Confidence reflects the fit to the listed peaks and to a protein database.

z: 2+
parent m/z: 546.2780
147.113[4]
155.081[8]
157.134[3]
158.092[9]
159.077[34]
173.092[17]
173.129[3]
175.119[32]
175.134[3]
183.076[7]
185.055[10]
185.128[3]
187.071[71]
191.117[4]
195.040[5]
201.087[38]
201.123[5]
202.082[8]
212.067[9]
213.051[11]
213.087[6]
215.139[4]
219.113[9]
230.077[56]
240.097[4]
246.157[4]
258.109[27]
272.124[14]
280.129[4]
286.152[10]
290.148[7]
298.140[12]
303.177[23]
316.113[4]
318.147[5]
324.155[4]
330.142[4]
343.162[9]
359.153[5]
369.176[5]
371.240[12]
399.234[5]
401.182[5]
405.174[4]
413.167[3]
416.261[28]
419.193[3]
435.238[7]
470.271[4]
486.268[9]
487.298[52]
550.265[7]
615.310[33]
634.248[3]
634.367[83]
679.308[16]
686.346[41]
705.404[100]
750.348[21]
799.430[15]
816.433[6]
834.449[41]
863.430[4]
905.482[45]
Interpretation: GEAEAFAIGAR (confidence 99%)
Calculated monoisotopic mass: 1090.5407 Da; Mass error: +0.7 ppm; Intensity explained: 65%; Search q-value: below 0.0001; Protein's organism: Homo sapiens
Peak labels: 157.134: AI-28 internal; 158.092: y1-17; 159.077: a2; 173.092: EA-28 internal; 175.119: y1; 183.076: EA-18 internal; 185.128: AI internal; 187.071: b2; 191.117: AF-28 internal; 201.087: EA internal; 219.113: AF internal; 240.097: b3-18; 246.157: y2; 258.109: b3; 272.124: AEA internal; 286.152: y3-17; 290.148: AFA internal; 303.177: y3; 399.234: y4-17; 416.261: y4; 419.193: AEAF internal; 470.271: y5-17; 487.298: y5; 634.367: y6; 705.404: y7; 816.433: y8-18; 834.449: y8; 905.482: y9

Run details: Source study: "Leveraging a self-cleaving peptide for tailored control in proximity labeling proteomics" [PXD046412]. The sample material stems from Homo sapiens. Proteolysis: trypsin. Run on Q Exactive HF. The software merged each recognised isotope cluster into one peak at charge 1.